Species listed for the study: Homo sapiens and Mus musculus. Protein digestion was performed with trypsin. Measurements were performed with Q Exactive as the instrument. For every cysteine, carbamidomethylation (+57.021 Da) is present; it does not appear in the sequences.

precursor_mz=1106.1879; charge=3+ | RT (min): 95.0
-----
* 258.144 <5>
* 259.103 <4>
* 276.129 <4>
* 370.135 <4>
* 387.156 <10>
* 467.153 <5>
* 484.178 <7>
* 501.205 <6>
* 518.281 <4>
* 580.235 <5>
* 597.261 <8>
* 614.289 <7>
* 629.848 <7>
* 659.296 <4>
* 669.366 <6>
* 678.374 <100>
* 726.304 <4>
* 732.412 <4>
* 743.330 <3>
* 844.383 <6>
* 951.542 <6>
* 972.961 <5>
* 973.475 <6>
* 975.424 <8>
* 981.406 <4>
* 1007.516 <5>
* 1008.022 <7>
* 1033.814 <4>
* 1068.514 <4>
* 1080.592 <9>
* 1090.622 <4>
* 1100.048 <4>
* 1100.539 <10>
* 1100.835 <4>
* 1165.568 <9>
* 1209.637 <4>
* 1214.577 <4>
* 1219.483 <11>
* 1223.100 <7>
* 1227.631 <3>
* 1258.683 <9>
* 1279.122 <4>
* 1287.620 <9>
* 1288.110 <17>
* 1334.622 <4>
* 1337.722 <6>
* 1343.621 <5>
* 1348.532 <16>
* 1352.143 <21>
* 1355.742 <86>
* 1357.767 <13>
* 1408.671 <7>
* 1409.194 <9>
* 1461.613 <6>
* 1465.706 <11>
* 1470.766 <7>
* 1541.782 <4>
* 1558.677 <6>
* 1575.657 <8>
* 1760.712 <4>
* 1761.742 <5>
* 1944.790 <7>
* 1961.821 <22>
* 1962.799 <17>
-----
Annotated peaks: y4 518.281; y6 +TL 732.412; y11 1258.683; y11^2 629.848; y12 +P 1355.742; y12^2 678.374; y13 +D 1470.766; y14 +A 1541.782; y18^2 1007.516; y20^2 +GQ 1100.048; y21^2 +M 1165.568; y22^2 +D 1223.100; y23^2 +E 1287.620; y24^2 +E 1352.143; y25^2 +L 1408.671; y26^2 +N 1465.706; b3 +NSG 259.103; b4 +Q 387.156; b5 +N 501.205; b6 +L 614.289; b7 +E 743.330; b18 1961.821; b18^2 981.406; y2-18 258.144; y12-18 1337.722; y12-18^2 669.366; y22-17^2 1214.577; b4-17 370.135; b5-17 484.178; b6-17 597.261; b7-17 726.304; b18-17 1944.790; y18^2 isotope 1008.022; y23^2 isotope 1288.110
Rank 1: NSGQNLEEDMGQSEQKADPPATEKTLLEEK - almost certain
Modifications: none
Elemental formula: C136H222N38O56S
Error: +0.2 ppm
Matched intensity: 68%
Backbone bonds with an ion: 15 of 29
Protein match: GrpE protein homolog 1, mitochondrial (GRPEL1, Q9HAV7)
Position in protein: 35-64
Order not shown by the fragments: N1-G3, G11-Q12, S13-K16, P20-K24, T25-L26, L27-K30